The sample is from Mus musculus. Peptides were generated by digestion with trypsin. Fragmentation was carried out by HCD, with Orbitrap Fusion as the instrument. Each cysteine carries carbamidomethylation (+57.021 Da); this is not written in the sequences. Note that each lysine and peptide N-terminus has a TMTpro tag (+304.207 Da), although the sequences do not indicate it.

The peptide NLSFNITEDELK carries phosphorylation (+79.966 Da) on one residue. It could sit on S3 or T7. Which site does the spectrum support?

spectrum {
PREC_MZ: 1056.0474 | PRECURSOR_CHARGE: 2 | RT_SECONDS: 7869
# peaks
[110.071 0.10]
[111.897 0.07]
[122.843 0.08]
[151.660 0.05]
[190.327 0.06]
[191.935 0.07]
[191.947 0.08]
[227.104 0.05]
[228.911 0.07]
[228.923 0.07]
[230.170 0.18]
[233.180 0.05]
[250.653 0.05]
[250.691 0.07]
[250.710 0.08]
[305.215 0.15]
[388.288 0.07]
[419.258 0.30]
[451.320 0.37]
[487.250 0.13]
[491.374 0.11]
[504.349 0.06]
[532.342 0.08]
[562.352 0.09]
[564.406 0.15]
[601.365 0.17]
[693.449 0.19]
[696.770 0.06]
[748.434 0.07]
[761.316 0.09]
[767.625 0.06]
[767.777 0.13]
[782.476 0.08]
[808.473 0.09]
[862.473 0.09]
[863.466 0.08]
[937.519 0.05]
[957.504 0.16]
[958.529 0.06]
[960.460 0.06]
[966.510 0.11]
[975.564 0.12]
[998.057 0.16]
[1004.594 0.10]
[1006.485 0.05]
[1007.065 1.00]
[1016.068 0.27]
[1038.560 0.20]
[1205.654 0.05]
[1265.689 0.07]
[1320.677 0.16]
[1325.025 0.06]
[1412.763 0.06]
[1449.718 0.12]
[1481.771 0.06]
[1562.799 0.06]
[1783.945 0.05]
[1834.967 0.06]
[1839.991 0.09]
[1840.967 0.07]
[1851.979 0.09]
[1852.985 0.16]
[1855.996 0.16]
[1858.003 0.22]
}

The answer is S3, corresponding to NLS[Phospho]FNITEDELK. The ion evidence from y6 at 1038.560, y8 at 1265.689 and y9 at 1412.763 matches a modified S3 and not a modification on T7.

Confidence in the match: 99%
Assignments: intact tag 305.22, b1 419.26, y1 451.32, a2 504.35, b2 532.34, y2 564.41, b3-H3PO4 601.37, y3 693.45, b4-H3PO4 748.43, y4 808.47, b5-H3PO4 862.47, y5 937.52, b5 960.46, b6-H3PO4 975.56, precursor-H3PO4++ 1007.07, y6 1038.56, b8-H3PO4 1205.65, y8 1265.69, b9-H3PO4 1320.68, y9 1412.76, b10-H3PO4 1449.72, y10-H3PO4 1481.77, b11-H3PO4 1562.80